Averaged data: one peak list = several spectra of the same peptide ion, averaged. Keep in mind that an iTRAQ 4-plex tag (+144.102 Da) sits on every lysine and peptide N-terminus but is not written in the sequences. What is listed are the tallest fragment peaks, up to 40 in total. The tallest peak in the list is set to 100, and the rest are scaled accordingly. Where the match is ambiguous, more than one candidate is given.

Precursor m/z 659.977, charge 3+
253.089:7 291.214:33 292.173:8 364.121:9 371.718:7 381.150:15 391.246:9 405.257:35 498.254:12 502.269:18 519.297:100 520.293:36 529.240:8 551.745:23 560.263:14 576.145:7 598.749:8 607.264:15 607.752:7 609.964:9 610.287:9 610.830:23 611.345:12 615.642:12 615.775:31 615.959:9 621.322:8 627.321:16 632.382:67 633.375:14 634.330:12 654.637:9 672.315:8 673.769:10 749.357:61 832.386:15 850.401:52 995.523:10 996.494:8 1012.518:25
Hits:
#1 FVENDTSS(+79.97)NQLNNK (prob. 75%)
#2 FVENDTS(+79.97)SNQLNNK (prob. 20%)
Assignments (top candidate): y1 at 291.21; b1 at 292.17; b2 at 391.25; y2 at 405.26; b3-H2O at 502.27; y3 at 519.30; b3 at 520.29; prec-H3PO4^3+ at 627.32; y4 at 632.38; b4 at 634.33; b5 at 749.36; b6-H2O at 832.39; b6 at 850.40

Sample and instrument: The sample was sourced from Plasmodium falciparum. Which fragmentation method? HCD.